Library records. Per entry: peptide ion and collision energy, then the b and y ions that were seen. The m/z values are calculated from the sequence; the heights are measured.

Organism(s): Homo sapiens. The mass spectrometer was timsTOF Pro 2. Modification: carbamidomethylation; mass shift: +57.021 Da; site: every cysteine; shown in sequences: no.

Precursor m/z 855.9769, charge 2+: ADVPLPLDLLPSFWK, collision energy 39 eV
peak 286.140 / 0.61 (b3);
peak 333.192 / 0.65 (y2);
peak 383.193 / 1.00 (b4);
peak 496.277 / 0.69 (b5);
peak 593.329 / 0.62 (b6);
peak 664.345 / 0.54 (y5);
peak 777.429 / 0.77 (y6);
peak 890.513 / 0.77 (y7);
peak 1005.540 / 0.25 (y8);
peak 1215.677 / 0.68 (y10);
peak 1425.814 / 0.25 (y12)

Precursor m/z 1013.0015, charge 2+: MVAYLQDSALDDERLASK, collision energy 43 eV
peak 302.153 / 0.38 (b3);
peak 465.217 / 0.81 (b4);
peak 574.367 / 0.49 (y5);
peak 578.301 / 0.76 (b5);
peak 703.410 / 0.38 (y6);
peak 706.359 / 0.81 (b6);
peak 818.437 / 1.00 (y7);
peak 908.418 / 0.84 (b8);
peak 933.464 / 0.39 (y8);
peak 1319.644 / 0.65 (y12);
peak 1322.593 / 0.32 (b12)

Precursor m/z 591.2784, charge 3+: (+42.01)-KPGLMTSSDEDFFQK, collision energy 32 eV
peak 544.750 / 0.88 (b10++);
peak 551.738 / 0.72 (y9++);
peak 569.308 / 0.64 (y4);
peak 569.312 / 0.43 (b5);
peak 602.262 / 1.00 (y10++);
peak 684.335 / 0.20 (y5);
peak 959.450 / 0.69 (b9);
peak 1088.493 / 0.40 (b10)

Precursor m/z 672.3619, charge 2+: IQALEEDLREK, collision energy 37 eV
peak 242.150 / 0.83 (b2);
peak 313.187 / 0.68 (b3);
peak 426.271 / 1.00 (b4);
peak 545.341 / 0.55 (y4);
peak 660.367 / 0.55 (y5);
peak 789.410 / 0.21 (y6);
peak 918.453 / 0.40 (y7);
peak 1031.537 / 0.18 (y8);
peak 1102.574 / 0.51 (y9);
peak 1197.611 / 0.38 (b10);
peak 1230.632 / 0.39 (y10)